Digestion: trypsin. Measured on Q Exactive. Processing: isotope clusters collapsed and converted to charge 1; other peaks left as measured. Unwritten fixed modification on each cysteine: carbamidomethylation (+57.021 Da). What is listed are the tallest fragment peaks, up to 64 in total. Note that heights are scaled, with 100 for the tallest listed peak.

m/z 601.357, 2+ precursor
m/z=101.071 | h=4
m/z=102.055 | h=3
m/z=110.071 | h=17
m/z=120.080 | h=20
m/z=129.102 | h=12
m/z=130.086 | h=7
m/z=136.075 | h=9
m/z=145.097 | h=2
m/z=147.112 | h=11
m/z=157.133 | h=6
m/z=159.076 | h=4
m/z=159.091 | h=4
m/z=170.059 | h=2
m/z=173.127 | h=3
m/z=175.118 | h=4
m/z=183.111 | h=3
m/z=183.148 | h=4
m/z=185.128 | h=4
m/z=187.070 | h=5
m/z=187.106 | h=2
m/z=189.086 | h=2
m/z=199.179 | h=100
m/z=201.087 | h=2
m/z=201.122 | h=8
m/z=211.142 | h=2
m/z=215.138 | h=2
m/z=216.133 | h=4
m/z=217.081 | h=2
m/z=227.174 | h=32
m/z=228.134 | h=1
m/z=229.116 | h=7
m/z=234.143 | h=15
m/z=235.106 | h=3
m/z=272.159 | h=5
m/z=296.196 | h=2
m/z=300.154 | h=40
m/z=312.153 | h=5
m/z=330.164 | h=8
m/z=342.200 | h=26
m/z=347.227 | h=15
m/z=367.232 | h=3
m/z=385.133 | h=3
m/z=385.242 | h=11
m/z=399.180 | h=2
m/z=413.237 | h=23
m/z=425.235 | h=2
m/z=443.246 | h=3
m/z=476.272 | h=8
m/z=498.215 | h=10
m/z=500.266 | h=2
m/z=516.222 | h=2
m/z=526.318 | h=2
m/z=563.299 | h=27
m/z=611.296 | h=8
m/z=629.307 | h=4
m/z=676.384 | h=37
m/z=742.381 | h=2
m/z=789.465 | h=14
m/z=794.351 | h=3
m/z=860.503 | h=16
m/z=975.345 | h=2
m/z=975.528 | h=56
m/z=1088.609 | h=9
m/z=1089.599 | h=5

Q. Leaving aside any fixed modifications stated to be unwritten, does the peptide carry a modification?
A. No modifications to list.

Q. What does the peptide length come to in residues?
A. Its length is 11 residues.

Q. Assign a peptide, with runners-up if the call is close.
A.
- ILDAIISELSK [almost certain, 99%]

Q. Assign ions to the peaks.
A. 147.112 -> y1; 234.143 -> y2; 347.227 -> y3; 476.272 -> y4; 563.299 -> y5; 676.384 -> y6; 789.465 -> y7; 860.503 -> y8; 975.528 -> y9; 1088.609 -> y10; 227.174 -> b2; 342.200 -> b3; 413.237 -> b4; 526.318 -> b5; 129.102 -> y1-H2O; 130.086 -> y1-NH3; 216.133 -> y2-H2O; 199.179 -> a2; 385.242 -> a4; 157.133 -> internal-AI-CO; 159.076 -> internal-DA-CO; 173.127 -> internal-IS-CO; 183.111 -> internal-IS-H2O; 185.128 -> internal-AI; 187.070 -> internal-DA; 189.086 -> internal-SE-CO; 201.122 -> internal-IS; 217.081 -> internal-SE; 229.116 -> internal-LD; 300.154 -> internal-LDA; 312.153 -> internal-ISE-H2O; 330.164 -> internal-ISE; 443.246 -> internal-IISE; 102.055 -> immonium E

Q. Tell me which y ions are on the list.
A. y1, y2, y3, y4, y5, y6, y7, y8, y9 and y10.

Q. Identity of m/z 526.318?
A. The annotation at m/z 526.318 is b5, which stands for the first 5 residues (ILDAI), charge 1+.

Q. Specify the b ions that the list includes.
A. b2, b3, b4 and b5.